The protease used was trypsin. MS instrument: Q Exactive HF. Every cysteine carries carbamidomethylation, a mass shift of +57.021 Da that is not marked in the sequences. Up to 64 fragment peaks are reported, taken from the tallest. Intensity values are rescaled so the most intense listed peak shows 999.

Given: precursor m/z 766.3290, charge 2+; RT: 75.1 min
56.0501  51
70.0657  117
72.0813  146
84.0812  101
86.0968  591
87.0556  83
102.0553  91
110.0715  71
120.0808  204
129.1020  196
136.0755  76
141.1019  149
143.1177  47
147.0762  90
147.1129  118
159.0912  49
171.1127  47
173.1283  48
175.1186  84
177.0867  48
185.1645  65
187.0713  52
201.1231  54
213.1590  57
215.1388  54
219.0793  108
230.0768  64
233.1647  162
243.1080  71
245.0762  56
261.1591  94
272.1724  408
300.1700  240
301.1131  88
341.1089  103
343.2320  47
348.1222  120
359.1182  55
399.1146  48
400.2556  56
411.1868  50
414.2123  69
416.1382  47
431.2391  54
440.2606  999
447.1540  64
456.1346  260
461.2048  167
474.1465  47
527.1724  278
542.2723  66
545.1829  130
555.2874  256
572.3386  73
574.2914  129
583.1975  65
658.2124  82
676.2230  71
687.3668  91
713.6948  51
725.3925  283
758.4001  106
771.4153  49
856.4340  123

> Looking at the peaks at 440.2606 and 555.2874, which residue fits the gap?
The gap is 115.0268, which matches aspartate (D), residue mass 115.0269.

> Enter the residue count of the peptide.
14 residues in total.

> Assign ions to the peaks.
175.1186 y1 +R | 272.1724 y2 +P | 440.2606 y4 +PA | 555.2874 y5 +D | 725.3925 y7 +GL | 856.4340 y8 +M | 245.0762 b2 +ED | 359.1182 b3 +N | 474.1465 b4 +D | 545.1829 b5 +A | 676.2230 b6 +M | 341.1089 b3-H2O | 456.1346 b4-H2O | 527.1724 b5-H2O | 658.2124 b6-H2O | 102.0553 a1 | 143.1177 int(GL-CO) | 171.1127 int(GL) | 187.0713 int(DA) | 230.0768 int(DN) | 301.1131 int(NDA) | 416.1382 int(DNDA) | 70.0657 immonium P | 86.0968 immonium L/I | 87.0556 immonium N

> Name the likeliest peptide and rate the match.
EDNDAMMGLDPAPR [0.99]
Probably co-isolated: IWNQMVADATGPVK [z=2] - 147.1129 y1 | 300.1700 b2 | 343.2320 y3 | 400.2556 y4 | 414.2123 b3 | 542.2723 b4 | 572.3386 y6 | 687.3668 y7 | 758.4001 y8